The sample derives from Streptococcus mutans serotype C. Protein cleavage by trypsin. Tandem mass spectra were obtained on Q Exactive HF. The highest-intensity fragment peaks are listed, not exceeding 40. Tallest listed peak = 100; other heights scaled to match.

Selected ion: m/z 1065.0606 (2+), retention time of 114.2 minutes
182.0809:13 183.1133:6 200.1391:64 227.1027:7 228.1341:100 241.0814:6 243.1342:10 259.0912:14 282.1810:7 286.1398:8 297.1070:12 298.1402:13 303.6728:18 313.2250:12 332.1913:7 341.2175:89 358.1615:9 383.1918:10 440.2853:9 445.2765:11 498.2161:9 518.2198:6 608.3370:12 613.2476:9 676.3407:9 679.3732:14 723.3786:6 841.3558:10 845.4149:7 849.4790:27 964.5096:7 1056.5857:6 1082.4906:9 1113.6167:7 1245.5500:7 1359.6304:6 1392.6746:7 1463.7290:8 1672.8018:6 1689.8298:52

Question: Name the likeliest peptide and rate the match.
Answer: NILVPEAAEDLDGLAYLQGK
Posterior probability: 0.99

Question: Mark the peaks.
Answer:
* 200.1391 = a2
* 227.1027 = internal-PE
* 228.1341 = b2
* 286.1398 = internal-LDG
* 298.1402 = internal-PEA
* 313.2250 = a3
* 332.1913 = y3
* 341.2175 = b3
* 358.1615 = internal-EDL
* 440.2853 = b4
* 445.2765 = y4
* 498.2161 = internal-PEAAE
* 608.3370 = y5
* 613.2476 = internal-PEAAED
* 679.3732 = y6
* 845.4149 = y16 2+
* 849.4790 = y8
* 964.5096 = y9
* 1463.7290 = y14
* 1672.8018 = y16-NH3
* 1689.8298 = y16

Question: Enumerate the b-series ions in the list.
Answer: b2, b3 and b4.

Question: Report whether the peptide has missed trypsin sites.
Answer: None present.

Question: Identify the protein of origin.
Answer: Glucose-6-phosphate isomerase (pgi, Q9X670), residues 338 to 357.

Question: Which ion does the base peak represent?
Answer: Ion b2 is the peak at m/z 228.1341: the first 2 residues (NI), charge 1+.